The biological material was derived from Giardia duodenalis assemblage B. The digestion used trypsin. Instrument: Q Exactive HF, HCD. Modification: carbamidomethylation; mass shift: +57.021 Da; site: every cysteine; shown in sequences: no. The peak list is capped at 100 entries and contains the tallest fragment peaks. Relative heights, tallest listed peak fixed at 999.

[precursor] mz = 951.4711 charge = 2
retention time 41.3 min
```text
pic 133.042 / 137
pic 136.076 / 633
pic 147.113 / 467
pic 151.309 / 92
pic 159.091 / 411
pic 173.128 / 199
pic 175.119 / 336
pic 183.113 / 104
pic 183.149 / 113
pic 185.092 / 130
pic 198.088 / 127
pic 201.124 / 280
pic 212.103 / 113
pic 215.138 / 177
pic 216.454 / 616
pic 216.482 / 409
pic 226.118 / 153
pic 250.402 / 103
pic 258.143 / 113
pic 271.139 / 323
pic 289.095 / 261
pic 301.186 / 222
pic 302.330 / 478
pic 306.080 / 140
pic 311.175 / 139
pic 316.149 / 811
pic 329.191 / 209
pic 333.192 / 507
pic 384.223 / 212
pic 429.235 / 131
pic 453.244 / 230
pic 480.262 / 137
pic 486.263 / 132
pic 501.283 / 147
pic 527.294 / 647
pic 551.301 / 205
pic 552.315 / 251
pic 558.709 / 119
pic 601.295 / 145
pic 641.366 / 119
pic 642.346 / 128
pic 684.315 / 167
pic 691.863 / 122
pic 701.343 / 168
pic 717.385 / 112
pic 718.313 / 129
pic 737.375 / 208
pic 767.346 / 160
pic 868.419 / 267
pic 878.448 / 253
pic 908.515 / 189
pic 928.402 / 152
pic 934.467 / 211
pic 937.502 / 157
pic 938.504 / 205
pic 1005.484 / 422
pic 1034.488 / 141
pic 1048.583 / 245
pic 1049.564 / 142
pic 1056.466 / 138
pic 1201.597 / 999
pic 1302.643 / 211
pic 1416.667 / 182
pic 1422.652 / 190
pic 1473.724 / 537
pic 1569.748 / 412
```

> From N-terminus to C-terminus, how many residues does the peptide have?
17 amino acid residues.

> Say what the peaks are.
147.113 y1
159.091 Imm-W
316.149 b3
333.192 y2
429.235 b4
480.262 y3
486.263 b5
551.301 y4
601.295 y10^2+
684.315 b7-NH3
701.343 b7
868.419 y7
1005.484 y8
1201.597 y10
1302.643 y11
1416.667 y12
1473.724 y13
1569.748 b15

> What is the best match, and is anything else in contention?
1. SDLLGNTPVHTSEAFWK (probable)

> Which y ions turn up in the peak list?
y1, y2, y3, y4, y7, y8, y10, y11, y12 and y13.